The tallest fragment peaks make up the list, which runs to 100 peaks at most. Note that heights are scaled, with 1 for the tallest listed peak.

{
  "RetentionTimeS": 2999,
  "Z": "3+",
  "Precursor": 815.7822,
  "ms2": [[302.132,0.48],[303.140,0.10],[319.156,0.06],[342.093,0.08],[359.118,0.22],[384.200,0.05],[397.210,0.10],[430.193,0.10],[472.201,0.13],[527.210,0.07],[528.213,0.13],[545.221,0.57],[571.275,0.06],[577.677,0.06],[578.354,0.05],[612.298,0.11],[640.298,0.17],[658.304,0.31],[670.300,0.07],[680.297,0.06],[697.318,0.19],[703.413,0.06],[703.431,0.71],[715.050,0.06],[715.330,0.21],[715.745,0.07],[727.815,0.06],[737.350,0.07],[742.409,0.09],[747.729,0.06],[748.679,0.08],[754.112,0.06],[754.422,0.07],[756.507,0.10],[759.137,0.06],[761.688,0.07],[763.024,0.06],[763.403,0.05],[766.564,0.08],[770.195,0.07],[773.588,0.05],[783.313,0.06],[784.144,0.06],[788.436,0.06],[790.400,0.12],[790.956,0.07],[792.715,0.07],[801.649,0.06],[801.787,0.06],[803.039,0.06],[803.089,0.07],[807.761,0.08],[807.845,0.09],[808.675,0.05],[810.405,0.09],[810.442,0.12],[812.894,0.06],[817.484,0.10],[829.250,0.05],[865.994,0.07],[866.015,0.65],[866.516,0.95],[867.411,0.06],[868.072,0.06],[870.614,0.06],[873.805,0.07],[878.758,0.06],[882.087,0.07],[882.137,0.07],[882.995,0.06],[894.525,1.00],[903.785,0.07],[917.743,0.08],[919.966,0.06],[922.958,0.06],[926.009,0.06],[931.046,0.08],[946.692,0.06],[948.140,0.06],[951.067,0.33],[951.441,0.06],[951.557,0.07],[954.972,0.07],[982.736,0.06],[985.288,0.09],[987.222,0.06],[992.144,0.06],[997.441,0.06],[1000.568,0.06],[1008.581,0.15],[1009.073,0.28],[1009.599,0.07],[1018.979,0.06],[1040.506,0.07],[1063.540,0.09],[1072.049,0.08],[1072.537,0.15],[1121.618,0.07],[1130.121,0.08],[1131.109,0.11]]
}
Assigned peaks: 756.507 -> y7, 703.431 -> y13++, 817.484 -> y15++, 866.015 -> y16++, 894.525 -> y17++, 951.067 -> y18++, 1008.581 -> y19++, 1130.121 -> y21++, 302.132 -> b3, 430.193 -> b4, 545.221 -> b5, 658.304 -> b6, 715.330 -> b7, 1121.618 -> y21-NH3++, 527.210 -> b5-H2O, 640.298 -> b6-H2O, 697.318 -> b7-H2O, 359.118 -> int(DQD), 397.210 -> int(LGPE), 472.201 -> int(DQDL), 866.516 -> y16++ isotope
Match: SVDQDLGPEVPPENVLGALLRVK (fairly high)
Modifications: none
Calculated monoisotopic mass: 2444.3275 Da
Cleavages seen: 9 of 22
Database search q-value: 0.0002
Species: Mus musculus
Measured neutral mass: 2444.325 Da

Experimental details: This sample is of Mus musculus origin. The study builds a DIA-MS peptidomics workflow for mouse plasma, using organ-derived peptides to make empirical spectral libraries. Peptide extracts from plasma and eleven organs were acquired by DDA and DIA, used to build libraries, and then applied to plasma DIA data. Recorded for this sample: material: cerebellum; extract: endogenous peptide extract. Protease: none. MS used: timsTOF HT.